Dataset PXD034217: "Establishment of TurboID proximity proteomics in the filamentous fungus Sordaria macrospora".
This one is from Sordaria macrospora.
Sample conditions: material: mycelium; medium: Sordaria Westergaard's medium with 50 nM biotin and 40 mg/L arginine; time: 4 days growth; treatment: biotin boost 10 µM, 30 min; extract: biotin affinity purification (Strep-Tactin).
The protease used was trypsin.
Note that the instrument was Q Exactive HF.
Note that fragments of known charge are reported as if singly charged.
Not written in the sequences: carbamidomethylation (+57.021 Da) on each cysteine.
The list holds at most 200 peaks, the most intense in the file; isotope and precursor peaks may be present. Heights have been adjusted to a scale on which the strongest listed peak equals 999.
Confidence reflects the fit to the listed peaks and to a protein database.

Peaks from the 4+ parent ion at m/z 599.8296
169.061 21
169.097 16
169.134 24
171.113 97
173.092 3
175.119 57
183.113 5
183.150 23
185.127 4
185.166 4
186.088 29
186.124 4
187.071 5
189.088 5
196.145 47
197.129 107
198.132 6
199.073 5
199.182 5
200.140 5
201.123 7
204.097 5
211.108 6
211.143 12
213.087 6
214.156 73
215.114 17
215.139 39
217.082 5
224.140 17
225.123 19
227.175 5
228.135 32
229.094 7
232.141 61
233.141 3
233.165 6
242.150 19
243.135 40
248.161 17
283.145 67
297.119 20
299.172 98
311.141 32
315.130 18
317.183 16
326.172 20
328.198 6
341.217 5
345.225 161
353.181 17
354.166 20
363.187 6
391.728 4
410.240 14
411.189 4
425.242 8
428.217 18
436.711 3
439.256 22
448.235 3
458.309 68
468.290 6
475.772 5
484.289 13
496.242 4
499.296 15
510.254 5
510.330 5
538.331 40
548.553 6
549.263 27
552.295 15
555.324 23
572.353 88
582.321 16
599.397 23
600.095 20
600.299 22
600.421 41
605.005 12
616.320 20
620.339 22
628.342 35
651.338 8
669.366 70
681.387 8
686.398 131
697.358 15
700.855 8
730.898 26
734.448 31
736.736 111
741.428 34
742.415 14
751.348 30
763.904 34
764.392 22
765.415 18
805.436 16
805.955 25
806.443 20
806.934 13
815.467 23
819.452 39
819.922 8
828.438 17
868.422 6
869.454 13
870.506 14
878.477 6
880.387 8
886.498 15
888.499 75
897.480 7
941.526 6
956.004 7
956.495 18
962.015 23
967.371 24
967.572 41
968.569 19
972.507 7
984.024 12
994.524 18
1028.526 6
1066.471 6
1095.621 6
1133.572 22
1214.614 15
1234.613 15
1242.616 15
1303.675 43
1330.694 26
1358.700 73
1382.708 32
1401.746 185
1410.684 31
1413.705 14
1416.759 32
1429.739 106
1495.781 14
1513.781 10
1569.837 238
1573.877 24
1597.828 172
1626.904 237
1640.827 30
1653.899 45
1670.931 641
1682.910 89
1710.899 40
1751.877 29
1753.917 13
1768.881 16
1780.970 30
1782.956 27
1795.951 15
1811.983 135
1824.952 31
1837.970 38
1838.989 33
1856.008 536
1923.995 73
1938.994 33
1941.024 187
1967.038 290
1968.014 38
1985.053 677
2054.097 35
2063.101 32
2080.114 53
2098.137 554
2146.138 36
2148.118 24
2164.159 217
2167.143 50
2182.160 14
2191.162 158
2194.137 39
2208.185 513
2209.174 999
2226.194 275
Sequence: no confident match
Measured neutral mass: 2395.289 Da